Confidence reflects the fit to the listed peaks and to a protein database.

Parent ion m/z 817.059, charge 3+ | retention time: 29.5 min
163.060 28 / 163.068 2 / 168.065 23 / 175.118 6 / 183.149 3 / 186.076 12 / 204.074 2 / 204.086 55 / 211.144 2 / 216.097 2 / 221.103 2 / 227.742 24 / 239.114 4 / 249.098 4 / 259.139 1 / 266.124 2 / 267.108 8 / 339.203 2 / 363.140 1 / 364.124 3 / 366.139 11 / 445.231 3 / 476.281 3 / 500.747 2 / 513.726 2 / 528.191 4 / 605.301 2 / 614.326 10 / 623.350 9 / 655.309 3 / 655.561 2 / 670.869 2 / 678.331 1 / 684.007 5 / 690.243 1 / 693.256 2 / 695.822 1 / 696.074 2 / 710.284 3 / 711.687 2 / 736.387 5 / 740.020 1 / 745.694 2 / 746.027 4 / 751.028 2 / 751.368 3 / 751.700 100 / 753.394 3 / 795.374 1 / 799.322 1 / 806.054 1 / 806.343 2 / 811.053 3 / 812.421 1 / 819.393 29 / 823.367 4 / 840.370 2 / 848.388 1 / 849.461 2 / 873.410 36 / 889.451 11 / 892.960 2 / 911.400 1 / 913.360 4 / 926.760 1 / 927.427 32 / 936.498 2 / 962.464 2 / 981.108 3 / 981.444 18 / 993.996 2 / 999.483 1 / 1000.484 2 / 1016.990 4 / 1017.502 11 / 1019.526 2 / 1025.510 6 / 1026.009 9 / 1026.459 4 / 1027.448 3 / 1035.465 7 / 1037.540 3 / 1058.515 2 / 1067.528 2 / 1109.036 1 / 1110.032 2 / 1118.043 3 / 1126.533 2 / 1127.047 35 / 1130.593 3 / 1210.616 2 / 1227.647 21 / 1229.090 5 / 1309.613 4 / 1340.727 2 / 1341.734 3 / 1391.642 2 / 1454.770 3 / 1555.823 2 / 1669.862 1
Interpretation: DSLNHLC[Carbamidomethyl]AASANSATSISSSSQLK - 90%
PTMs: carbamidomethylation on C7; Elemental formula: C98H165N31O40S; Intensity explained: 4%; Cleavages seen: 7 of 23; Neutral mass: 2448.155 Da
Marked peaks: 736.387 = y(7), 811.053 = precursor-H2O+++, 1037.540 = y(10), 1067.528 = y(21)++, 849.461 = y(8), 1058.515 = y(21)-H2O++, 840.370 = b(7), 1019.526 = y(10)-H2O, 936.498 = y(9), 848.388 = b(17)-H2O++, 911.400 = b(8)

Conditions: The digesting enzyme was trypsin. MS/MS fragmentation: HCD.